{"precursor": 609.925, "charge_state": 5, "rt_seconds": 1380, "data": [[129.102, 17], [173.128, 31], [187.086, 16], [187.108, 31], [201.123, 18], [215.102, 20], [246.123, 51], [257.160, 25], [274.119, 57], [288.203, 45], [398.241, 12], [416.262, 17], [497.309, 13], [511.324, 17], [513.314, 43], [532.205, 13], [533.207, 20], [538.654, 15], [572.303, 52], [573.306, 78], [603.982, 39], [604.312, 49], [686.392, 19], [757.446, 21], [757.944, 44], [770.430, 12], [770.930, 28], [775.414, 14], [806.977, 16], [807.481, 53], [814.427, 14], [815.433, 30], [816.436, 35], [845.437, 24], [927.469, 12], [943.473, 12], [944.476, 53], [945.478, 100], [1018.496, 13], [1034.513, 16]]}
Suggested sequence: SLEDKGYSHLIGRPHKELDLEDPAAVR - 0.60
Precursor neutral mass: 3044.589 Da
Interpreted peaks:
513.314 → y5
173.128 → a2
257.160 → y5²⁺
201.123 → b2
416.262 → y4
Probably co-isolated: SWEEIPEQAK, 2+, precursor 608.80. Ions: b2 274.119, b4 532.205, y5 572.303, y7 814.427, y8 943.473

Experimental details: In terms of species, the sample is from Akkermansia muciniphila ATCC BAA-835. Digest: trypsin. Recorded with HCD fragmentation (instrument: Orbitrap Exploris 480).